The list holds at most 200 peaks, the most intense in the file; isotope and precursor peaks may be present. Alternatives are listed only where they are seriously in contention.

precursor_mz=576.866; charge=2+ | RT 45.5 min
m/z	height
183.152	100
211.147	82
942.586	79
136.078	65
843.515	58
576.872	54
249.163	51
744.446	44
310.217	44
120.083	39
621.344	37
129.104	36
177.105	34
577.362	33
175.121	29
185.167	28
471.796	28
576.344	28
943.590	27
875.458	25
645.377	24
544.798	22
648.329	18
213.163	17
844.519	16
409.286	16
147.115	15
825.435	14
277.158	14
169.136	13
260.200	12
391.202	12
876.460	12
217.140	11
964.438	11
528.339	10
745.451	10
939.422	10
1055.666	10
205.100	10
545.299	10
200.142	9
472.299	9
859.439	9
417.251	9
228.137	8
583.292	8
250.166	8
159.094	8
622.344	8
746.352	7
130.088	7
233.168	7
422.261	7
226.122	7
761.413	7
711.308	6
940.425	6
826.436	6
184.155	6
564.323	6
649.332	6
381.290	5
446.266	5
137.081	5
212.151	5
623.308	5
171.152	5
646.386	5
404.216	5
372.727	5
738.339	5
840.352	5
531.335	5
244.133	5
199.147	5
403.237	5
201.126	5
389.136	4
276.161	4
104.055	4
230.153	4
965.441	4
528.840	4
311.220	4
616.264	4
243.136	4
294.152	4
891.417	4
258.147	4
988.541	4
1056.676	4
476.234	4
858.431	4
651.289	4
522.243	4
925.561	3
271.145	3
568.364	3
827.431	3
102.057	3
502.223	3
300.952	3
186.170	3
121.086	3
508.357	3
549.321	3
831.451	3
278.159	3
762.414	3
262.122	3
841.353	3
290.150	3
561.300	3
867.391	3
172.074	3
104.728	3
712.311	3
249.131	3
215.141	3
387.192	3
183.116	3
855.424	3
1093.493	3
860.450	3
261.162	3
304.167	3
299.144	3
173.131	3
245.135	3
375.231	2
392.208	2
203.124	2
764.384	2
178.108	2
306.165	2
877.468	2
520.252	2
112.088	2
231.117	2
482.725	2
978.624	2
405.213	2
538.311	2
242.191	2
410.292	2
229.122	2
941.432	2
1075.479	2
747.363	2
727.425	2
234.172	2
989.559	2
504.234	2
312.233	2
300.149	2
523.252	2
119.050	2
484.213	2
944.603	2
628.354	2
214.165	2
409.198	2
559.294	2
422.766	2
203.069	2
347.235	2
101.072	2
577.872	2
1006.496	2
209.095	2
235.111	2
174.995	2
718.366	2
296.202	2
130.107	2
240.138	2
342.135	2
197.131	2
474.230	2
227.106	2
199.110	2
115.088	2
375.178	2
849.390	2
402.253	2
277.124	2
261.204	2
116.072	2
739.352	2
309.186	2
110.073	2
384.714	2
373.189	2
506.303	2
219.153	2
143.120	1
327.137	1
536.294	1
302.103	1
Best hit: PIVVVNKIDR (99%)
Modified residues: none | Matched intensity: 42% | Cleavages seen: 9 of 9 | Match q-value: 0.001 | Neutral mass: 1151.717 Da | Termini: one end was not made by the enzyme | Stretches of unproven order: none
Assignments:
175.121	y1
290.150	y2
403.237	y3
531.335	y4
645.377	y5
744.446	y6
372.727	y6^2+
843.515	y7
422.261	y7^2+
942.586	y8
471.796	y8^2+
1055.666	y9
528.339	y9^2+
211.147	b2
310.217	b3
409.286	b4
508.357	b5
628.354	y5-17
727.425	y6-17
925.561	y8-17
183.152	a2
381.290	a4
171.152	int(VV-28)
185.167	int(IV-28)
199.147	int(VV)
201.126	int(ID-28)
213.163	int(IV)
229.122	int(ID)
242.191	int(KI)
312.233	int(IVV)
112.088	imm(R-17)
184.155	a2 iso1
186.170	int(IV-28) iso1
212.151	b2 iso1
214.165	int(IV) iso1
311.220	b3 iso1
410.292	b4 iso1
422.766	y7^2+ iso1
472.299	y8^2+ iso1
528.840	y9^2+ iso1
646.386	y5 iso1
745.451	y6 iso1
844.519	y7 iso1
943.590	y8 iso1
1056.676	y9 iso1

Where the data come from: Proteins were proteolysed with trypsin. Spectra from Q Exactive HF-X, fragmentation method HCD.